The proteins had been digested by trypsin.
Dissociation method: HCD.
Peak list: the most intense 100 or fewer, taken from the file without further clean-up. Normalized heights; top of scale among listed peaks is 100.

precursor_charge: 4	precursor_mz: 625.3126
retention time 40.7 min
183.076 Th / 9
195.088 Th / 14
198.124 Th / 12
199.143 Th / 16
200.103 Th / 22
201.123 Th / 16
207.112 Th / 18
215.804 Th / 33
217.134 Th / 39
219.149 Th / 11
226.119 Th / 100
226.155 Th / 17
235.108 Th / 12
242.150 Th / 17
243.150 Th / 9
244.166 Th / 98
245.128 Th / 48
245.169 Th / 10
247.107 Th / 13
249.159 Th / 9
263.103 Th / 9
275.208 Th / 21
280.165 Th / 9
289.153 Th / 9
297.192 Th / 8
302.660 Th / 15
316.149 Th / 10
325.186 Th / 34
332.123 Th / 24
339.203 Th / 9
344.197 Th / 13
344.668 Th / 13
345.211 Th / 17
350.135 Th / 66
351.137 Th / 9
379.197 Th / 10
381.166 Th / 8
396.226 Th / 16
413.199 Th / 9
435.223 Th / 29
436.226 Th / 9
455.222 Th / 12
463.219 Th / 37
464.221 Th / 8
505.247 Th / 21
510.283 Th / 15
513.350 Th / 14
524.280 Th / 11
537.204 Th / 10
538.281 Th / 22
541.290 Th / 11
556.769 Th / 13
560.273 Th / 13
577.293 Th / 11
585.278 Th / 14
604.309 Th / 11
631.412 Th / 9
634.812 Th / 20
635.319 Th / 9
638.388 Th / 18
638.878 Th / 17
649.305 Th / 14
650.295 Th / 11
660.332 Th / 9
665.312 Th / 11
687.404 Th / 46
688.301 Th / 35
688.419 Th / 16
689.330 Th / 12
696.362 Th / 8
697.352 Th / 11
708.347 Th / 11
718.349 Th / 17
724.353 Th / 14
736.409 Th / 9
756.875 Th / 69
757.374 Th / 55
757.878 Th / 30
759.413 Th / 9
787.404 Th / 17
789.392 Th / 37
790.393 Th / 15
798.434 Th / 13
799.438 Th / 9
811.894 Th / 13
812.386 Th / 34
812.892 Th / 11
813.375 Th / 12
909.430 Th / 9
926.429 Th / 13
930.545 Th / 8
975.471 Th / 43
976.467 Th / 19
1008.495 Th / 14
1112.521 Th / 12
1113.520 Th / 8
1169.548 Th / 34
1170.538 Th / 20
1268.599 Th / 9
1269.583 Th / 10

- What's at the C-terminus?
  Lysine (K).

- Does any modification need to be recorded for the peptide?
  Yes, modified as follows: carbamidomethylation on C19.

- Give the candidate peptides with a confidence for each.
  1. FSDLPQVAQPFVGHWANVC[Carbamidomethyl]TPK: 99%

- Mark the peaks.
  - 244.166: y2 +PK
- 345.211: y3 +T
- 505.247: y4 +C[Carbamidomethyl]
- 604.309: y5 +V
- 302.660: y5++
- 718.349: y6 +N
- 789.392: y7 +A
- 975.471: y8 +W
- 1112.521: y9 +H
- 556.769: y9++
- 1169.548: y10 +G
- 585.278: y10++
- 634.812: y11++ +V
- 708.347: y12++ +F
- 756.875: y13++ +P
- 235.108: b2 +FS
- 350.135: b3 +D
- 463.219: b4 +L
- 560.273: b5 +P
- 787.404: b7 +QV
- 226.155: y2-H2O
- 811.894: y14-H2O++
- 812.386: y14-NH3++
- 332.123: b3-H2O
- 207.112: a2
- 435.223: a4
- 316.149: internal SDL
- 325.186: internal PQV
- 339.203: internal LPQ
- 344.197: internal PFV
- 381.166: internal GHW
- 396.226: internal PQVA
- 524.280: internal PQVAQ
- 538.281: internal PFVGH
- 724.353: internal PFVGHW
- 245.169: y2 iso1
- 351.137: b3 iso1
- 436.226: a4 iso1
- 464.221: b4 iso1
- 635.319: y11++ iso1
- 757.374: y13++ iso1
- 757.878: y13++ iso2
- 790.393: y7 iso1
- 812.892: y14-NH3++ iso1
- 976.467: y8 iso1
- 1113.520: y9 iso1

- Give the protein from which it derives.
  phosphoenolpyruvate carboxykinase (GTP) (EmuJ_000292700, A0A068Y041), residues 23 to 44.